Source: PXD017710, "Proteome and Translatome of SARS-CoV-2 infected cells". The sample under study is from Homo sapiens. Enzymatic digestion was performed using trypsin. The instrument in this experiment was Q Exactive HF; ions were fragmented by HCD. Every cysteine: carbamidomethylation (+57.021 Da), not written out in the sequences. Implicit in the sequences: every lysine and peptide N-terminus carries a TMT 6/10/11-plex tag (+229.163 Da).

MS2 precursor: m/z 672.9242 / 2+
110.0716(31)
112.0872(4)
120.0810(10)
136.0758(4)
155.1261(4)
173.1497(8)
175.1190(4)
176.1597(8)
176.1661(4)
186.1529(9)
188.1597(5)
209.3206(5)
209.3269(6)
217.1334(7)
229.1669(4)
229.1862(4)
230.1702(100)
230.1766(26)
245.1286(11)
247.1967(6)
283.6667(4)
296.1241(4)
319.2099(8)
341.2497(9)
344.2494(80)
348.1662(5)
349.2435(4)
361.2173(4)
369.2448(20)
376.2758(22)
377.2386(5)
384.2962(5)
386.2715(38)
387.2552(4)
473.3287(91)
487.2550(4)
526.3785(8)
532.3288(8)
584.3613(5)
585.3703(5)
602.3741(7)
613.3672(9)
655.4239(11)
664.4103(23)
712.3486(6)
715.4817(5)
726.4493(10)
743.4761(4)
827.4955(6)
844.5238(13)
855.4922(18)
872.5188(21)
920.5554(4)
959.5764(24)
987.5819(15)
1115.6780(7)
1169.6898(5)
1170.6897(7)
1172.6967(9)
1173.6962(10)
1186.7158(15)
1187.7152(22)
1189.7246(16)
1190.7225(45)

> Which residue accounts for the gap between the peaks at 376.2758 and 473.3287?
Taking the difference yields 97.0529, in agreement with proline (P), residue mass 97.0528.

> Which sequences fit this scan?
* RPFLEPK (confidence 95%)

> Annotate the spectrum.
112.0872: imm R-NH3
120.0810: imm F
230.1702: cleaved tag
376.2758: y1
386.2715: b1
473.3287: y2
487.2550: int(PFLE)
584.3613: y3-H2O
602.3741: y3
613.3672: b3-NH3
664.4103: prec-NH3++
715.4817: a4
726.4493: b4-NH3
743.4761: b4
844.5238: a5
855.4922: b5-NH3
872.5188: b5
959.5764: y6

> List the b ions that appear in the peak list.
b1, b4 and b5.